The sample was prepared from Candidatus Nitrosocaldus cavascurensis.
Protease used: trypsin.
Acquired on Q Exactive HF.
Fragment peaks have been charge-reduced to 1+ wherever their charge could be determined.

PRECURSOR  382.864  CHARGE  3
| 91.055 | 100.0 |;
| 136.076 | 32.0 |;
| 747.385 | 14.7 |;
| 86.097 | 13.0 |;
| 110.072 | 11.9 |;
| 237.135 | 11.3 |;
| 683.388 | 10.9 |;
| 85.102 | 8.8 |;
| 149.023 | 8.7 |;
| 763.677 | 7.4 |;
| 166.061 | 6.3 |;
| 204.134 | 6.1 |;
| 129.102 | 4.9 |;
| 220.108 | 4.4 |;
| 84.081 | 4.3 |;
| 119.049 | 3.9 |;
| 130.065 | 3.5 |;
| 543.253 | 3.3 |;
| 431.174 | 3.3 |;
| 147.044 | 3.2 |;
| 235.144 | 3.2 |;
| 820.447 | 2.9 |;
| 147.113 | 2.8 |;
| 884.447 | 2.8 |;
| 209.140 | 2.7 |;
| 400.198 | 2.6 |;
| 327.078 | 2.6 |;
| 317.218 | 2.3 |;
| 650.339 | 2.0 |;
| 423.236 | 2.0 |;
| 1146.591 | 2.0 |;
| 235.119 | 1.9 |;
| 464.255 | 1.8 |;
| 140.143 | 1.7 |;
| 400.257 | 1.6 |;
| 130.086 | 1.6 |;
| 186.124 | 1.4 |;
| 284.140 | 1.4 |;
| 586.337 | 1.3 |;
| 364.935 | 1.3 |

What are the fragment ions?
136.076 imm Y | 747.385 y6 | 86.097 imm L/I | 110.072 imm H | 683.388 y6-CH4SO | 204.134 y2 | 129.102 y1-H2O | 84.081 imm K-NH3 | 431.174 PWM[Oxidation] internal | 235.144 a2 | 820.447 y7-CH4SO | 147.113 y1 | 884.447 y7 | 400.198 b3 | 317.218 y3 | 650.339 y5 | 464.255 y4 | 400.257 y4-CH4SO | 130.086 y1-NH3 | 186.124 y2-H2O | 586.337 y5-CH4SO

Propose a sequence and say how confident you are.
YVHPWM[Oxidation]IGK, 98%

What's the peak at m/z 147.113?
That peak, m/z 147.113, is y1: the last residue (K), charge 1+.

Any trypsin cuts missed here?
Zero.